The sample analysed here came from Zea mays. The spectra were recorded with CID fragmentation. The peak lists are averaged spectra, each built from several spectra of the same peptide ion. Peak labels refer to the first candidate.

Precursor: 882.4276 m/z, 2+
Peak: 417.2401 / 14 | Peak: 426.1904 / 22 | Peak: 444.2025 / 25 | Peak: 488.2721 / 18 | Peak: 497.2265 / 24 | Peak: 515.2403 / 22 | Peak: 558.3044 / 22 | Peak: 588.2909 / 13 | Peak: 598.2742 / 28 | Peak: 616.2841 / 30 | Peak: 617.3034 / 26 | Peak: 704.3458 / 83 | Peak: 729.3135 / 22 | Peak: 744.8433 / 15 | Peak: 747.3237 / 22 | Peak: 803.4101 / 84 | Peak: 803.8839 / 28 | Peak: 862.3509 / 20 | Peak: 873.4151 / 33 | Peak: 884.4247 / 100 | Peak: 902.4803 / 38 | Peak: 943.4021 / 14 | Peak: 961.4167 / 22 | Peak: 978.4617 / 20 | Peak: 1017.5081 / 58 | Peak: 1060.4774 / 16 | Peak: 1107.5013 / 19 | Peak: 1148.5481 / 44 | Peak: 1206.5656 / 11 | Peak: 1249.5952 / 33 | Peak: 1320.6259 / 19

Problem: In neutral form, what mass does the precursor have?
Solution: 1762.841 Da, found by subtracting 1.00728 from the m/z and multiplying the difference by 2.

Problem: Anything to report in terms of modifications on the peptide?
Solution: The answer is no.

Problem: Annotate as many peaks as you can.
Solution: y3 417.2401 | b5-H2O 426.1904 | b5 444.2025 | y4 488.2721 | b6-H2O 497.2265 | b6 515.2403 | a7 588.2909 | b7-H2O 598.2742 | b7 616.2841 | y6 704.3458 | b8-H2O 729.3135 | y14-H2O²⁺ 744.8433 | b8 747.3237 | y7 803.4101 | b9 862.3509 | precursor-H2O²⁺ 873.4151 | y8 902.4803 | b10-H2O 943.4021 | b10 961.4167 | y9 1017.5081 | b11 1060.4774 | y10 1148.5481 | y11 1249.5952 | y12 1320.6259

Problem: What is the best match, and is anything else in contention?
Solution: ASVGEATMDVVSEAELR (0.99)

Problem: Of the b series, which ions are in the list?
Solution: b5, b6, b7, b8, b9, b10 and b11.

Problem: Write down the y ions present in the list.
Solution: y3, y4, y6, y7, y8, y9, y10, y11 and y12.